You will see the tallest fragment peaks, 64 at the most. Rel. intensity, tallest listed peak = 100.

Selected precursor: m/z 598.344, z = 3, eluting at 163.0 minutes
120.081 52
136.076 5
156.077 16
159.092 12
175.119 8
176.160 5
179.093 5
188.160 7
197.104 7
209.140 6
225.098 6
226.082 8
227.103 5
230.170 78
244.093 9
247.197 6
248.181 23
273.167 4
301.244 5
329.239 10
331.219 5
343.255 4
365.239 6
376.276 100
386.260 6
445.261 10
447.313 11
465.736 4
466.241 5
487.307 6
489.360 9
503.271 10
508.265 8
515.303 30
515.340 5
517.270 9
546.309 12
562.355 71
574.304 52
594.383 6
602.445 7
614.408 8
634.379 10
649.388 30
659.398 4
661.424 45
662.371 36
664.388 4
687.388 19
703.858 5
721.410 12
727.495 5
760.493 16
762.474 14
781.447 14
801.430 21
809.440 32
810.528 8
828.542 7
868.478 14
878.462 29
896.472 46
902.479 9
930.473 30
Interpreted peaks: 120.081 = imm. F; 159.092 = imm. W; 197.104 = internal SH-CO; 225.098 = internal SH; 230.170 = intact tag; 273.167 = y2-NH3++; 301.244 = a1+; 329.239 = b1+; 331.219 = y3++; 376.276 = y1+; 386.260 = b2+; 487.307 = a3+; 508.265 = b7-H2O++; 515.303 = b3+; 517.270 = b7++; 562.355 = y2+; 634.379 = a4+; 661.424 = y3+; 662.371 = b4+; 760.493 = y4+; 781.447 = a5+; 809.440 = b5+; 868.478 = a6+; 878.462 = b6-H2O+; 896.472 = b6+
Candidates:
1) [TMT6plex]-VGEFFSHVVWK[TMT6plex] [near certain, 99%]
PTMs: a TMT 6/10/11-plex tag on the N-terminus and a TMT 6/10/11-plex tag on K11; Calculated monoisotopic mass: 1792.0078 Da; Matched intensity: 61%; Bond coverage: 10 of 10; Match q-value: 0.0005; Species: Homo sapiens; Neutral mass: 1792.010 Da

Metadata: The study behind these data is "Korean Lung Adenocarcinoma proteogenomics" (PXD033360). Sample origin: Homo sapiens. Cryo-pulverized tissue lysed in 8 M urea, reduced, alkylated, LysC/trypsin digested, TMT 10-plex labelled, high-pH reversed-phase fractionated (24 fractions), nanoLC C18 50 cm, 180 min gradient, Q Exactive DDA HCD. Conditions of this sample: material: lung tissue; clinical group: never-smoker lung adenocarcinoma without EGFR or ALK alteration; extract: tryptic peptides, high-pH reversed-phase fraction, global proteome; fraction: 1. Proteolysis was carried out with trypsin. Instrument = Q Exactive; fragmentation = HCD.